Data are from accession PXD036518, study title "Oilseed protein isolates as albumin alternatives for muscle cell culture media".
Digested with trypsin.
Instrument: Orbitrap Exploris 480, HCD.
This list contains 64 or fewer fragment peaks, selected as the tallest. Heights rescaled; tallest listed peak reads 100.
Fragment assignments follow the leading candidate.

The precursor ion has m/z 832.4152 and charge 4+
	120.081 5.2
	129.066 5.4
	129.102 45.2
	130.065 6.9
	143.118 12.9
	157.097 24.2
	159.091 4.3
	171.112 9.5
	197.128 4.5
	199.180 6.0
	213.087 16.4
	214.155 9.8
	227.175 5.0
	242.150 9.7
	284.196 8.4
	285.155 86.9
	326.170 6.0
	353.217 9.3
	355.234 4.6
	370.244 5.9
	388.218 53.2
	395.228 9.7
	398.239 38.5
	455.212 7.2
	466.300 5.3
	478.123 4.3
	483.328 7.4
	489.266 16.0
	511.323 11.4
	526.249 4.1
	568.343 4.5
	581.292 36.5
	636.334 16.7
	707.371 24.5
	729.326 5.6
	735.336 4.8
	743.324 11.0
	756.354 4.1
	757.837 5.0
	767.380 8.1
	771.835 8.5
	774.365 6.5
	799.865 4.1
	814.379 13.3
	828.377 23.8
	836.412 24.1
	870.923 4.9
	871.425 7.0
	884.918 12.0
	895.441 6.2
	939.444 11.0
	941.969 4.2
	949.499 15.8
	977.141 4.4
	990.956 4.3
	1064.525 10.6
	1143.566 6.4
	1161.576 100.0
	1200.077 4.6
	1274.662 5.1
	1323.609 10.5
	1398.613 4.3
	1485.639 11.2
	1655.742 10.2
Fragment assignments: 388.218 y4 | 489.266 y5 | 636.334 y6 | 707.371 y7 | 836.412 y8 | 949.499 y9 | 1064.525 y10 | 1161.576 y11 | 581.292 y11^2 | 1274.662 y12 | 1200.077 y21^2 | 1323.609 y23^2 | 939.444 y25^3 | 977.141 y26^3 | 157.097 b2 | 285.155 b3 | 398.239 b4 | 511.323 b5 | 568.343 b6 | 1143.566 y11-H2O | 129.102 a2 | 370.244 a4 | 483.328 a5 | 143.118 int(LG-CO) | 171.112 int(LG) | 199.180 int(LL-CO) | 213.087 int(PD) | 214.155 int(QL-CO) | 227.175 int(LL) | 242.150 int(QL) | 284.196 int(LLG) | 326.170 int(IPD) | 355.234 int(QLL) | 455.212 int(PDIE) | 478.123 int(SC[Carbamidomethyl]DD) | 526.249 int(PDIEA) | 120.081 Imm-F | 159.091 Imm-W
Best match: GVQLLGLSC[Carbamidomethyl]DDIQSHKDWIPDIEAFTPGSK
Estimated confidence: secure, 99%
Could also be: none in contention
Mods: carbamidomethylation on C9
Calculated mass: 3325.6289 Da
Explained intensity: 77%
Bond coverage: 16 of 29
Observed mass: 3325.632 Da
Order taken from the database: G1-V2, S8-C9, D10-W18, P27-K30